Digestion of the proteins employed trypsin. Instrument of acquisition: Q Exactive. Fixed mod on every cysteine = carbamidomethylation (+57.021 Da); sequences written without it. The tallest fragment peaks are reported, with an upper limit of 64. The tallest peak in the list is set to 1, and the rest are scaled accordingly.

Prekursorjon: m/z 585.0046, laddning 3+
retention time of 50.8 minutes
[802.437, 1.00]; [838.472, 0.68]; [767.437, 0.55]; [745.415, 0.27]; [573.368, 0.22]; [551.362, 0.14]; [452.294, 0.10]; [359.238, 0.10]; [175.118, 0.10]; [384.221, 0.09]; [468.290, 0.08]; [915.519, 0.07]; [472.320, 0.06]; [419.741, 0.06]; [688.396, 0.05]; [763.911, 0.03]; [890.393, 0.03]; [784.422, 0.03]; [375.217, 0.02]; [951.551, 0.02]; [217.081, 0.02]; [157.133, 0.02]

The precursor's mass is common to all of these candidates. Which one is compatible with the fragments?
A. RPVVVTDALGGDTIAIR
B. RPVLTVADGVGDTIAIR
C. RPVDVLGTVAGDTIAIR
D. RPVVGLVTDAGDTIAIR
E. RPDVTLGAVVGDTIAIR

A, peptide RPVVVTDALGGDTIAIR.

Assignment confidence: 99%
Assignments: 175.118 is y1 +R, 359.238 is y3 +AI, 472.320 is y4 +I, 573.368 is y5 +T, 688.396 is y6 +D, 745.415 is y7 +G, 802.437 is y8 +G, 915.519 is y9 +L, 452.294 is b4, 551.362 is b5 +V, 767.437 is b7 +TD, 384.221 is b7++, 838.472 is b8 +A, 419.741 is b8++, 951.551 is b9 +L, 784.422 is y8-H2O, 375.217 is b7-H2O++, 217.081 is int(TD)